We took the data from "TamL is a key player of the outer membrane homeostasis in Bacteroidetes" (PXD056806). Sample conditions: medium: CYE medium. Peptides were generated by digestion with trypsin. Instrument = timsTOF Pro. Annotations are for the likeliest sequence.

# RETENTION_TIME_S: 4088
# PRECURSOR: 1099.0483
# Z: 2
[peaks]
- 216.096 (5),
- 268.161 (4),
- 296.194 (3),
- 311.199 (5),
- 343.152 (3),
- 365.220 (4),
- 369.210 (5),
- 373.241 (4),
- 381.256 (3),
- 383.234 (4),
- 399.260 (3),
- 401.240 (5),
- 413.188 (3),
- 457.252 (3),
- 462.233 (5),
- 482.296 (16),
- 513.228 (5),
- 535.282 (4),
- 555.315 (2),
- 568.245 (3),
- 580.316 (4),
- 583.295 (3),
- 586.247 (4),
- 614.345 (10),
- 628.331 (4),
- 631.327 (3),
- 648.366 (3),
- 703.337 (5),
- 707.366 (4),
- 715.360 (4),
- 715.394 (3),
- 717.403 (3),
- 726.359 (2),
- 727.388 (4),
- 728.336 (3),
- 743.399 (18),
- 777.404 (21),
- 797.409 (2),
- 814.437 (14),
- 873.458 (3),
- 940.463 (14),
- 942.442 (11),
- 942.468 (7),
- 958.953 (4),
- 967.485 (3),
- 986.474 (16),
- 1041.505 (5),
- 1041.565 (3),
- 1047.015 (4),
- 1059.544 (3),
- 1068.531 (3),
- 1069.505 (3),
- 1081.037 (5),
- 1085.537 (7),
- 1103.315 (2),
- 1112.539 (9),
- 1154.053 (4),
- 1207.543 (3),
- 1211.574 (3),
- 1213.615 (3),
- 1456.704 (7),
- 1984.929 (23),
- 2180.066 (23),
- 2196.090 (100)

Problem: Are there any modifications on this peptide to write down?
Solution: None to report.

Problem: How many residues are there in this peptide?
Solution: Its length is 21 residues.

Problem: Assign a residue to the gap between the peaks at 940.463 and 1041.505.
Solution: The interval measures 101.042 and matches threonine (T), residue mass 101.048.

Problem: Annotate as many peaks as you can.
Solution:
535.282,y5+
648.366,y6+ +L
777.404,y7+ +E
940.463,y8+ +Y
1041.505,y9+ +T
1112.539,y10+ +A
942.442,y18++
1984.929,y19+ +T
401.240,b4+
614.345,b6+ +VN
743.399,b7+ +E
814.437,b8+ +A
986.474,b10+ +GD
1085.537,b11+ +V
631.327,y6-NH3+
296.194,b3-H2O+
383.234,b4-H2O+
482.296,b5-H2O+
726.359,b7-NH3+
797.409,b8-NH3+
1068.531,b11-NH3+
715.394,a7+

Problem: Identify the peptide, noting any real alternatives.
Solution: VITSVNEAGDVATYELDSSVK [99%]

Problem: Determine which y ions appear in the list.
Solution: y5, y6, y7, y8, y9, y10, y18 and y19.

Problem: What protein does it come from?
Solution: Uncharacterized protein (SAMN05444388_10235, A0A1M5IDN8), residues 23 to 43.

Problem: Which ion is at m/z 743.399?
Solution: Ion: b7+. m/z: 743.399. Corresponds to the first 7 residues (VITSVNE), charge 1+.